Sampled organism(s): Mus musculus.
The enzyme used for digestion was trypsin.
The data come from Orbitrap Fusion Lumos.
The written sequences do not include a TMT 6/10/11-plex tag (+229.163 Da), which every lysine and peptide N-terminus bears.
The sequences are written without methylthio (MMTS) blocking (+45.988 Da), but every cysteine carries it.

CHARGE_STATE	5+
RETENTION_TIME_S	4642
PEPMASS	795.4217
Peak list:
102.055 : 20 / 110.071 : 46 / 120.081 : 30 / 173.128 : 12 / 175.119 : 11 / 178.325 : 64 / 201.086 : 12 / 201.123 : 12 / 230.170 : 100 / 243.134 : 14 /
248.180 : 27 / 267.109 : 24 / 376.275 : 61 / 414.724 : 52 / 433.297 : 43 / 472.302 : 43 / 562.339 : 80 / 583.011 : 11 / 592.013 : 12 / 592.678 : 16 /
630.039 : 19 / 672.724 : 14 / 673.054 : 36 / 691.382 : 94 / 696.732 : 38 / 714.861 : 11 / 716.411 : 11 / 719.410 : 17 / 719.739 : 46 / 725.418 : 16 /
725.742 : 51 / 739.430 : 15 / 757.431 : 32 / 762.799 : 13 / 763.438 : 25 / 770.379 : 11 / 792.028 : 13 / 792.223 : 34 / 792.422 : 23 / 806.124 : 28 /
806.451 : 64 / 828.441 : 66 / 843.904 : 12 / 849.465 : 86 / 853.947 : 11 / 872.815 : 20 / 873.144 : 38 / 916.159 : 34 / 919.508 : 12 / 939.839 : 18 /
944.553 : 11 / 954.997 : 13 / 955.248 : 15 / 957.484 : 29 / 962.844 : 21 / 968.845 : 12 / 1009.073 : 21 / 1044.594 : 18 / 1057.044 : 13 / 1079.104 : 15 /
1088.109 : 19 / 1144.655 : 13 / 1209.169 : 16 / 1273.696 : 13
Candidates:
* KQIDQ(+0.98)EKSELQASLEEAEASLEHEEGK - 0.70
* KQIDQEKSELQASLEEAEASLEHEEGK with an M+1 precursor - 0.15
* KQIDQEKSELQ(+0.98)ASLEEAEASLEHEEGK - 0.10
Peaks accounted for for the first candidate: 102.055 imm(E) | 110.071 imm(H) | 230.170 whole tag | 376.275 y1 | 414.724 y5^2 | 433.297 y2 | 472.302 b4^2 | 562.339 y3 | 630.039 b10^3 | 672.724 b11^3 | 691.382 y4 | 714.861 y11^2 | 725.418 b13^3 | 770.379 y12-H2O^2 | 792.028 parent-NH3^5 | 792.223 parent-NH3^5 isotope | 792.422 parent-NH3^5 2nd isotope | 806.124 b15^3 | 828.441 y5 | 843.904 y13^2 | 872.815 b17^3 | 873.144 b17^3 isotope | 944.553 b10^2 | 957.484 y6 | 1079.104 b13-NH3^2